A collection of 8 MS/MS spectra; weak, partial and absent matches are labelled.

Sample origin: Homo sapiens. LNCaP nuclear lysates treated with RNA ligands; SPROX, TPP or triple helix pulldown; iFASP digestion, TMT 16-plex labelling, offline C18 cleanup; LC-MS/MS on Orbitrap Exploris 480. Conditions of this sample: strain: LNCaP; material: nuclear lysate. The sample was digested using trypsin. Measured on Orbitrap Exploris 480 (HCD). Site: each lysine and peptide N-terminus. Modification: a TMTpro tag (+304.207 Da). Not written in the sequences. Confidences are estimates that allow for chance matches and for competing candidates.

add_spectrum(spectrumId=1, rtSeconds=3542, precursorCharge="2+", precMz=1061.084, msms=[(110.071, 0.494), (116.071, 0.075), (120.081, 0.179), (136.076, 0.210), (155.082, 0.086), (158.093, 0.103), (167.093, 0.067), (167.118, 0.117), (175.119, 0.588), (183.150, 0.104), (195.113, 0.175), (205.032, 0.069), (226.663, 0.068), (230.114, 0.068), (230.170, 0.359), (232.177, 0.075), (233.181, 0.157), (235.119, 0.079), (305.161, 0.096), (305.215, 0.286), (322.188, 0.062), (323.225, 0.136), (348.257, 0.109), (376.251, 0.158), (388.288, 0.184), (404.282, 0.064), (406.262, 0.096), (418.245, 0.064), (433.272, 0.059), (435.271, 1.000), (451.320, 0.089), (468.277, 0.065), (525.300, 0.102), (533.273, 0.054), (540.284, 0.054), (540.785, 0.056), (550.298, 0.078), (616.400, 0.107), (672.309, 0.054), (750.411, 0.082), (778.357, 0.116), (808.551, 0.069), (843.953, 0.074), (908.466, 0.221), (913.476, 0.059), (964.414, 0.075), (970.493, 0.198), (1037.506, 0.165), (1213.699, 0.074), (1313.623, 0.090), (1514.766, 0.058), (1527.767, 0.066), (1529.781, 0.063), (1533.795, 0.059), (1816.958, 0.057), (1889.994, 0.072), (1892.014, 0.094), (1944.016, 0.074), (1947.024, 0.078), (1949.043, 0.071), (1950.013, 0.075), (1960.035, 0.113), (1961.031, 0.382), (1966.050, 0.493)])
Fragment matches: 175.119 y(1), 322.188 y(2), 435.271 y(3), 550.298 y(4), 908.466 y(7), 1037.506 y(8), 1313.623 y(10), 376.251 b(1), 808.551 b(2), 1213.699 b(5), 843.953 b(9)^2, 158.093 y(1)-17, 305.161 y(2)-17, 418.245 y(3)-17, 533.273 y(4)-17, 778.357 y(6)-17, 348.257 a(1), 120.081 imm. F, 305.215 cleaved tag
Peptide: AKFEELNMDLFR
Confidence: 99%
Explained intensity: 40%
Bond coverage: 8 of 11
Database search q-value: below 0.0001
Protein: Endoplasmic reticulum chaperone BiP (HSPA5, P11021)

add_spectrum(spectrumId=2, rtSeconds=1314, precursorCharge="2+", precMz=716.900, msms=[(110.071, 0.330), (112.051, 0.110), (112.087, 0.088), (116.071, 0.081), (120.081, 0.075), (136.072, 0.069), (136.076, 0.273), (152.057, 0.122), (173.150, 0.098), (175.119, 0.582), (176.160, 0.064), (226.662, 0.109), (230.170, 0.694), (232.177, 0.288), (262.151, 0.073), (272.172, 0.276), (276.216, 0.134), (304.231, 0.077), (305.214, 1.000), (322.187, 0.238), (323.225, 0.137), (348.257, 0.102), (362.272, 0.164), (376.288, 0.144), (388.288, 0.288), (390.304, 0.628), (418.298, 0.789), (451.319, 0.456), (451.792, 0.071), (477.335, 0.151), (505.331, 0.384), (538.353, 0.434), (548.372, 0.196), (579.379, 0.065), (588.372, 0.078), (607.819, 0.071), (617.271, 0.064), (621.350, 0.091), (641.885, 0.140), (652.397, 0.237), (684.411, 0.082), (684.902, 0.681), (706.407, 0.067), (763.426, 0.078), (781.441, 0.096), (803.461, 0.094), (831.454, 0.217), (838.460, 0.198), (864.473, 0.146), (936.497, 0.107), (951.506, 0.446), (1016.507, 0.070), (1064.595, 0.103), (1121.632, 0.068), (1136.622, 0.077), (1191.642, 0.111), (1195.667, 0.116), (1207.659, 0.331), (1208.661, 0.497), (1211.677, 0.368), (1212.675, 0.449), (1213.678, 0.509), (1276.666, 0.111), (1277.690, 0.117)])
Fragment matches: 451.319 y(1), 538.353 y(2), 652.397 y(3), 781.441 y(4), 418.298 b(1), 505.331 b(2), 763.426 y(4)-18, 864.473 y(5)-64, 951.506 y(6)-64, 588.372 b(3)-64, 831.454 b(5)-64, 390.304 a(1), 477.335 a(2), 684.902 prec-64^2, 305.214 cleaved tag
Peptide: ISM[Oxidation]ENSK
Confidence: 99%
Explained intensity: 40%
Bond coverage: 6 of 6
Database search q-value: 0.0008
Protein: 1-phosphatidylinositol 4,5-bisphosphate phosphodiesterase beta-4 (PLCB4, Q15147)

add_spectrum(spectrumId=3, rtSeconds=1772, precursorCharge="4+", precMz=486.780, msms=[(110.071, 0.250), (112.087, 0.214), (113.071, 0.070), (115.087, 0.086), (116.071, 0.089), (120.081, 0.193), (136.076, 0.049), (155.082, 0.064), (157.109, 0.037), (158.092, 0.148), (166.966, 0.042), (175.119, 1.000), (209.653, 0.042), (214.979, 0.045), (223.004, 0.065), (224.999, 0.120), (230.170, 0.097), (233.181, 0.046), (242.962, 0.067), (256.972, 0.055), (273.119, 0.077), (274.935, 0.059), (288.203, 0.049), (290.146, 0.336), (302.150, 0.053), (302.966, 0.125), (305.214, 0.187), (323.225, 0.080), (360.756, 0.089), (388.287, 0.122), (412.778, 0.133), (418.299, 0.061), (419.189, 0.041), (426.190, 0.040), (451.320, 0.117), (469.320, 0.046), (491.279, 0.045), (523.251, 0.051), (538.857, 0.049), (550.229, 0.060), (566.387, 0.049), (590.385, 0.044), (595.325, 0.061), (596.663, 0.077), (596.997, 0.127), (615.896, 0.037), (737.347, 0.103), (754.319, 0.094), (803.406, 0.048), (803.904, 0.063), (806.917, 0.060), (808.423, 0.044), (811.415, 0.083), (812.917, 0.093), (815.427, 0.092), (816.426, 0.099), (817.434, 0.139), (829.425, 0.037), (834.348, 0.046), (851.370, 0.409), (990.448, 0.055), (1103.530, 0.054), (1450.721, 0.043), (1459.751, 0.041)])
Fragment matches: 175.119 y(1), 290.146 y(2), 419.189 y(3), 550.229 y(4), 754.319 y(6), 851.370 y(7), 426.190 y(7)^2, 412.778 b(2)^2, 469.320 b(3)^2, 157.109 y(1)-18, 158.092 y(1)-17, 273.119 y(2)-17, 834.348 y(7)-17, 990.448 y(8)-17, 1103.530 y(9)-17, 538.857 b(4)-17^2, 615.896 b(6)-17^2, 155.082 int(PG), 302.150 int(PGF), 112.087 imm. R-17, 120.081 imm. F, 305.214 cleaved tag
Peptide: SKLRPGFMEDR
Confidence: 99%
Explained intensity: 51%
Bond coverage: 8 of 10
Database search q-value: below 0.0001
Protein: DBIRD complex subunit ZNF326 (ZNF326, Q5BKZ1)

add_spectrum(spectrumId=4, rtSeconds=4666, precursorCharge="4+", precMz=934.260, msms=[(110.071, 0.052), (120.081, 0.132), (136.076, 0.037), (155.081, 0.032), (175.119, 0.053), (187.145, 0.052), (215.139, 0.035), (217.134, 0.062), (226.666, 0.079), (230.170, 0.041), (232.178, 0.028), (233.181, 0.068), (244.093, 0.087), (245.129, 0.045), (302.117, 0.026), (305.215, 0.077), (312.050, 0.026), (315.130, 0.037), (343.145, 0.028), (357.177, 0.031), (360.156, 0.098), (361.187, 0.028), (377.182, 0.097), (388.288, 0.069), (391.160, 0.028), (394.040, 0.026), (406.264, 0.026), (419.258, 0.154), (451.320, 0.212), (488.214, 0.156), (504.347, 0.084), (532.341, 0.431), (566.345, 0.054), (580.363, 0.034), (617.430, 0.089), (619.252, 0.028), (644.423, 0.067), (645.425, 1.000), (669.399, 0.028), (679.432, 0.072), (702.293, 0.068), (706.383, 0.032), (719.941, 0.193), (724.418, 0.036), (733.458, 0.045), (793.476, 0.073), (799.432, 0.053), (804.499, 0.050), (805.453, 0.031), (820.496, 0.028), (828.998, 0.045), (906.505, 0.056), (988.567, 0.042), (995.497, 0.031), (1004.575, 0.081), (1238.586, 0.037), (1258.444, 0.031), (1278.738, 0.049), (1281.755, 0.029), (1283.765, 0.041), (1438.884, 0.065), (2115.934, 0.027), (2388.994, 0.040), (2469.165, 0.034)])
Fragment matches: 451.320 y(1), 566.345 y(2), 679.432 y(3), 1438.884 y(7), 719.941 y(7)^2, 793.476 y(8)^2, 828.998 y(9)^2, 419.258 b(1), 532.341 b(2), 645.425 b(3), 1004.575 b(6), 504.347 a(2), 617.430 a(3), 187.145 int(TI-28), 215.139 int(TI), 217.134 int(PF-28), 244.093 int(DQ), 245.129 int(PF), 315.130 int(NEA), 357.177 int(LNE), 360.156 int(PFD), 391.160 int(FDQ), 488.214 int(PFDQ), 619.252 int(PFDQM), 988.567 int(PETKLD), 120.081 imm. F, 305.215 cleaved tag
Peptide: NLIPFDQMTIEDLNEAFPETKLDK
Confidence: 90%
Explained intensity: 69%
Bond coverage: 10 of 23
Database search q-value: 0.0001
Protein: ATP synthase peripheral stalk subunit d, mitochondrial (ATP5PD, O75947)

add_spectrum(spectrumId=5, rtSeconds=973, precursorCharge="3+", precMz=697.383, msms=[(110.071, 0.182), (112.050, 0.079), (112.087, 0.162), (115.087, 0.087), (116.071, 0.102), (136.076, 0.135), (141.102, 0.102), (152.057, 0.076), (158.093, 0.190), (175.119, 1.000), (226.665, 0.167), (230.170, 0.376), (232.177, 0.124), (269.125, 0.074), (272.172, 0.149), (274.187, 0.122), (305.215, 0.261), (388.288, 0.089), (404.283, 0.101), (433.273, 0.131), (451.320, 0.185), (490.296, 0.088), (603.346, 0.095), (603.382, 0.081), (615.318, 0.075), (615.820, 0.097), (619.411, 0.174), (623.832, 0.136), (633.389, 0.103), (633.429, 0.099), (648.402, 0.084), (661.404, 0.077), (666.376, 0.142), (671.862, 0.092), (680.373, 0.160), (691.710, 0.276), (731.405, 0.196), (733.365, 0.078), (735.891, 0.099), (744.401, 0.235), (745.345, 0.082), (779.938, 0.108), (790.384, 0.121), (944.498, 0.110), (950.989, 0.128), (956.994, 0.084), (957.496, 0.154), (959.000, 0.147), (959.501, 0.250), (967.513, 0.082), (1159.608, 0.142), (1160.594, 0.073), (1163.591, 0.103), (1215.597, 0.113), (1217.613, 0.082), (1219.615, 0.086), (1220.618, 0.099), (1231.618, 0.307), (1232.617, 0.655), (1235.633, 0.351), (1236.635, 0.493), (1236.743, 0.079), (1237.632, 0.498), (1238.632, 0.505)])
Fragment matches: 175.119 y(1), 603.346 y(5), 731.405 y(6), 1159.608 y(10), 623.832 b(8)^2, 680.373 b(9)^2, 744.401 b(10)^2, 158.093 y(1)-17, 615.318 b(8)-17^2, 671.862 b(9)-17^2, 735.891 b(10)-17^2, 691.710 prec-17^3, 112.087 imm. R-17, 305.215 cleaved tag, 615.820 b(8)-17^2 iso1
Peptide: RRANENSNIQVLSER
Confidence: 90%
Explained intensity: 29%
Bond coverage: 5 of 14
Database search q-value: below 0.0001
Protein: Pre-mRNA 3'-end-processing factor FIP1 (FIP1L1, Q6UN15)

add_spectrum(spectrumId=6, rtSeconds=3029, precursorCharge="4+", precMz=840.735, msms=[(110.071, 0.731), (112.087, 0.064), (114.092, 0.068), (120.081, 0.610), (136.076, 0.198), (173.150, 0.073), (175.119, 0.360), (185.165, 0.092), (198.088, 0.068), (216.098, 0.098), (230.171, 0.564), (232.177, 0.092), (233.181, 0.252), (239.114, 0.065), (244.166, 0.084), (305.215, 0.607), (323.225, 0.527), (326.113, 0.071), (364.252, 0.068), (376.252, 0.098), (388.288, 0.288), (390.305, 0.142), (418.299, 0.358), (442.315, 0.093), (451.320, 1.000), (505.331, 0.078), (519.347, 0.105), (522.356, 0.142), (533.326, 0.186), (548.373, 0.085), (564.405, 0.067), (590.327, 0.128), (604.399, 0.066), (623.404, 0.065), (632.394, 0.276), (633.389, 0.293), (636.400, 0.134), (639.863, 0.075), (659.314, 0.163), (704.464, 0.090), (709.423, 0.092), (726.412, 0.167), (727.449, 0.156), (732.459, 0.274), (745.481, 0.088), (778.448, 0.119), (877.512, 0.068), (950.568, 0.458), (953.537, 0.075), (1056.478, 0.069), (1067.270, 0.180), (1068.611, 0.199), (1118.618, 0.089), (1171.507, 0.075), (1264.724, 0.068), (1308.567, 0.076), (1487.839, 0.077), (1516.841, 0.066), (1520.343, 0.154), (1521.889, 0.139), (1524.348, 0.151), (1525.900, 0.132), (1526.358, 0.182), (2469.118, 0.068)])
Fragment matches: 451.320 y(1), 636.400 y(3), 418.299 b(1), 519.347 b(2), 778.448 b(4), 877.512 b(5), 390.305 a(1), 112.087 imm. R-17, 120.081 imm. F, 305.215 cleaved tag
Peptide: LTMQVSSLQREPFTIAQGKGQK
Confidence: 90%
Explained intensity: 27%
Bond coverage: 6 of 21
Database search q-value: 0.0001
Protein: Protein DEK (DEK, P35659)

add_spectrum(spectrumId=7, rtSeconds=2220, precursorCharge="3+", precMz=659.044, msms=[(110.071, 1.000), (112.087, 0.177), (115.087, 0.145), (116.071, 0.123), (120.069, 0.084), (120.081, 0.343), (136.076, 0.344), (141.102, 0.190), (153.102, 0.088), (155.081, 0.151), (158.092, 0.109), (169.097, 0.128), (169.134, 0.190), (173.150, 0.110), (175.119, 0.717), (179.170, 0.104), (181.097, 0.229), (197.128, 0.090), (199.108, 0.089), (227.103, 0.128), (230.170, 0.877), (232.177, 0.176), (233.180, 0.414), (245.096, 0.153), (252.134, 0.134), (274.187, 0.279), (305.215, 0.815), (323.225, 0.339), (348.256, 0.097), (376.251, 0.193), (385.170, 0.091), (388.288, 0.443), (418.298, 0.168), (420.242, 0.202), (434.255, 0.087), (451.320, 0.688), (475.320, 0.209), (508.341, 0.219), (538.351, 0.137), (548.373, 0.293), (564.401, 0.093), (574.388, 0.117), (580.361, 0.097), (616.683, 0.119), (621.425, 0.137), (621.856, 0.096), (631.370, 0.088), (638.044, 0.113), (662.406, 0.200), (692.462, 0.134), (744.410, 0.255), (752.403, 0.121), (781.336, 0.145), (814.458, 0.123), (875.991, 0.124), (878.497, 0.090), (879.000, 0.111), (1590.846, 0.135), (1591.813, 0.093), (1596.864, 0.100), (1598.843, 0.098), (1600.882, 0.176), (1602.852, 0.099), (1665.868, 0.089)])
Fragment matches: 175.119 y(1), 376.251 b(1), 475.320 b(2), 574.388 b(3), 158.092 y(1)-17, 348.256 a(1), 112.087 imm. R-17, 305.215 cleaved tag
Peptide: AVVLM[Oxidation]GKNTMMR
Confidence: 50%
Could also be: AVVLMGKNTM[Oxidation]MR 20%; AVVLMGKNTMM[Oxidation]R 20%
Protein: Large ribosomal subunit protein uL10 (RPLP0, P05388)

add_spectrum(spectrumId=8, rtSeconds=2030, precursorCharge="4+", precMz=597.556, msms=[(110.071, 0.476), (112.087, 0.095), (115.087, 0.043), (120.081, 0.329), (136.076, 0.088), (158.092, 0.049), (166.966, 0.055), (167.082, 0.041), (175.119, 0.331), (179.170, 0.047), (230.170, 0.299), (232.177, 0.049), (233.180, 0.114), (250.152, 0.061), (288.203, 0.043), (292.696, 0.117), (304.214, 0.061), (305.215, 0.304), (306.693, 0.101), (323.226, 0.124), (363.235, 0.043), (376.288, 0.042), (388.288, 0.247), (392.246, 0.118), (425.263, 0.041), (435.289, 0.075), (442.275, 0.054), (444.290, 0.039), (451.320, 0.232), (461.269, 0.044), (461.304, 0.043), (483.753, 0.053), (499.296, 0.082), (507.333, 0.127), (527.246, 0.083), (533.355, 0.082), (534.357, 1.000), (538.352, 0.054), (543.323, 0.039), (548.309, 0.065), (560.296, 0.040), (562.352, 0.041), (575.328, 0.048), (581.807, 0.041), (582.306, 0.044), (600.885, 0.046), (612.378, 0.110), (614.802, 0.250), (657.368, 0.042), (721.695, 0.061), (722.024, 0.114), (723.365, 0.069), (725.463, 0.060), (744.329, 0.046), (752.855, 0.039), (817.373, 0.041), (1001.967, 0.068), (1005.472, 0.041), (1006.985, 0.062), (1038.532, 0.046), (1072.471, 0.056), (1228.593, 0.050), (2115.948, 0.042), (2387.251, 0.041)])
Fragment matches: 175.119 y(1), 304.214 y(2)^2, 483.753 b(6)^2, 1228.593 b(8), 614.802 b(8)^2, 752.855 b(10)^2, 817.373 b(11)^2, 158.092 y(1)-17, 575.328 b(2)-17, 112.087 imm. R-17, 120.081 imm. F, 305.215 cleaved tag
Peptide: RMTGSEFDFEEM[Oxidation]KR
Confidence: 90%
Explained intensity: 24%
Bond coverage: 6 of 13
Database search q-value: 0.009
Protein: Rab GDP dissociation inhibitor beta (GDI2, P50395)